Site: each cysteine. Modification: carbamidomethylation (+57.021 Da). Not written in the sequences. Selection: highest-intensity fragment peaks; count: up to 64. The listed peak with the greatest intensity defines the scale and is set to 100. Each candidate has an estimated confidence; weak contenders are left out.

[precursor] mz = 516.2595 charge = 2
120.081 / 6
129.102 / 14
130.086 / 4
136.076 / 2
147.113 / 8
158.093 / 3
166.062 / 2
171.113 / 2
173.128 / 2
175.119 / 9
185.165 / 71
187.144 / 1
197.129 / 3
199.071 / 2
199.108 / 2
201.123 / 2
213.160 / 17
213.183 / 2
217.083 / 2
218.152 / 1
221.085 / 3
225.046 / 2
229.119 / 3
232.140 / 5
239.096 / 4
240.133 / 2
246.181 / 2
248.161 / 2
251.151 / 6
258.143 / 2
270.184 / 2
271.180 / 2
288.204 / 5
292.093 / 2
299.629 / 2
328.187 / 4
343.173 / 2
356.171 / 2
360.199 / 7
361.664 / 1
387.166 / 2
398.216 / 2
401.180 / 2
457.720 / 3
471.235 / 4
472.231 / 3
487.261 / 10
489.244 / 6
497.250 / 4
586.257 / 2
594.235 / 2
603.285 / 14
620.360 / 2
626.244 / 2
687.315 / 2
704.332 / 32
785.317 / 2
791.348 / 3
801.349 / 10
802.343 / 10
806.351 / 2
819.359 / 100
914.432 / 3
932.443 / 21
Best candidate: VLDTNEQGR
Match confidence: very strong, 99%
Elemental formula: C41H70N14O17
Share of listed intensity explained: 71%
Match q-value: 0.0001
Protein match: Complement component C9 (A0A8C4F532)
Precursor neutral mass: 1030.504 Da
Order taken from the database: none
Fragment matches: y1 (175.119); y2 (232.140); y3 (360.199); y4 (489.244); y5 (603.285); y6 (704.332); y7 (819.359); y8 (932.443); b2 (213.160); b3 (328.187); y1-NH3 (158.093); y3-NH3 (343.173); y4-H2O (471.235); y5-NH3 (586.257); y7-H2O (801.349); y7-H2O++ (401.180); y8-H2O (914.432); y8-H2O++ (457.720); a2 (185.165); int DT-H2O (199.071); int LD-CO (201.123); int DT (217.083); int LD (229.119)

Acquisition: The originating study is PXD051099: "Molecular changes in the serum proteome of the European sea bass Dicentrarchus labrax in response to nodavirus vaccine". In terms of species, the sample is from Dicentrarchus labrax. The sample: material: blood serum. Protein cleavage by trypsin. Instrument: Orbitrap Exploris 480.